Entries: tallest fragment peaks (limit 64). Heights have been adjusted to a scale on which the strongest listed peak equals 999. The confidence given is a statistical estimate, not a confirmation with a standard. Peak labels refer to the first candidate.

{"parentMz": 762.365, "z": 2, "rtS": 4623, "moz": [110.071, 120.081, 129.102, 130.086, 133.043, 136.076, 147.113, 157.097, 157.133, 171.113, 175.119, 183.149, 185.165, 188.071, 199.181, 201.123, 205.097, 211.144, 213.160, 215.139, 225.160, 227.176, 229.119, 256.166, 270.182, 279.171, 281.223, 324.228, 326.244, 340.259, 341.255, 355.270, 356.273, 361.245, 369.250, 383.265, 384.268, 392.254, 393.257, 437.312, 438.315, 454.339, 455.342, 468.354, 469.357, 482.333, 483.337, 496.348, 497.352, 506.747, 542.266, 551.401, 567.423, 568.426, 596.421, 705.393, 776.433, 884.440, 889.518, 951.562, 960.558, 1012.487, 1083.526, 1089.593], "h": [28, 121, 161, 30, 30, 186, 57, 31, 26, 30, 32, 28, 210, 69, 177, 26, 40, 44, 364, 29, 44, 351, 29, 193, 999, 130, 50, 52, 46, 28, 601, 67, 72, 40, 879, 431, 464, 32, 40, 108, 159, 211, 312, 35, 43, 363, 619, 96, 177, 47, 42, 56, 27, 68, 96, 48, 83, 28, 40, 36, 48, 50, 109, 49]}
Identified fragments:
* 205.097 = y(1) +W
* 542.266 = b(6)
* 133.043 = imm. C(cam)
* 136.076 = imm. Y
Match: QEGLGGEVLC(+57.02)YIW (prob. 0.60)
Probably co-isolated: SM(+15.99)TGHLLGAAGAIEAIAC(+57.02)ALTIK/3 at m/z 762.41, with y(1) 147.113, y(3) 361.245, y(6) 705.393, y(7) 776.433, y(8) 889.518, y(9) 960.558, b(11) 1012.487, b(12) 1083.526, y(10) 1089.593

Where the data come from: Enzyme used for proteolysis: trypsin. The instrument was Orbitrap Exploris 480, and the fragmentation method was HCD.